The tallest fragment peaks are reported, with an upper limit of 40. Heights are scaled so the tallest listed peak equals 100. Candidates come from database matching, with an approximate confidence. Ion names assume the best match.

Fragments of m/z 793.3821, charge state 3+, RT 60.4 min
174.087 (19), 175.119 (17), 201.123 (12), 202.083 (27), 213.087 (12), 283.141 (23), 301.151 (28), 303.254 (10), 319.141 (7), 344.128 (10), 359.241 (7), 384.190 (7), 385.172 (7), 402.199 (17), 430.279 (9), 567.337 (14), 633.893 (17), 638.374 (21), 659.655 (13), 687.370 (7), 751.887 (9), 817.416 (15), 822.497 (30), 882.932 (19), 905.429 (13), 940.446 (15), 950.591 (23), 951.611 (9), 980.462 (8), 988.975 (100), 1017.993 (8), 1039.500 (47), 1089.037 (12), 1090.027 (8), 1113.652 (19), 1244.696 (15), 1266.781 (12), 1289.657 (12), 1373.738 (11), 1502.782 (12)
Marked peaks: 175.12 is y1 +R, 359.24 is y3 +AI, 430.28 is y4 +A, 567.34 is y5 +H, 638.37 is y6 +A, 822.50 is y7 +K[Propionyl], 950.59 is y8 +K, 1113.65 is y9 +Y, 1244.70 is y10 +M, 1373.74 is y11 +E, 687.37 is y11^2, 1502.78 is y12 +E, 751.89 is y12^2, 817.42 is y13^2 +M, 882.93 is y14^2 +M, 940.45 is y15^2 +D, 988.98 is y16^2 +P, 1039.50 is y17^2 +T, 1089.04 is y18^2 +V, 202.08 is b2 +NS, 301.15 is b3 +V, 402.20 is b4 +T, 980.46 is y16-NH3^2, 283.14 is b3-H2O, 384.19 is b4-H2O, 385.17 is b4-NH3, 174.09 is a2, 201.12 is internal-VT, 213.09 is internal-PD, 344.13 is internal-PDM
Interpretation: NSVTPDMMEEMYKK[Propionyl]AHAAIR 90%
PTMs: propionylation on K14
Molecular formula: C101H164N28O32S3
Theoretical neutral mass: 2377.1229 Da
Mass error: +0.7 ppm
Matched intensity: 84%
Bonds covered: 17 of 19
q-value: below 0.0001
From protein: Large ribosomal subunit protein uL18 (RPL5, P46777)
Residues: 229-248
Organism: Homo sapiens
Measured neutral mass: 2377.124 Da

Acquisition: Sample organism: Homo sapiens. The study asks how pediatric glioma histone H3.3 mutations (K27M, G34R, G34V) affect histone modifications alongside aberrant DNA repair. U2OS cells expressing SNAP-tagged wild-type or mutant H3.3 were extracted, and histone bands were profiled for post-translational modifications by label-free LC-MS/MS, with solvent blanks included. The sample: strain: U2OS; material: cells (histone gel bands from total extract). enzyme=trypsin. The instrument was Q Exactive HF, and the fragmentation method was HCD.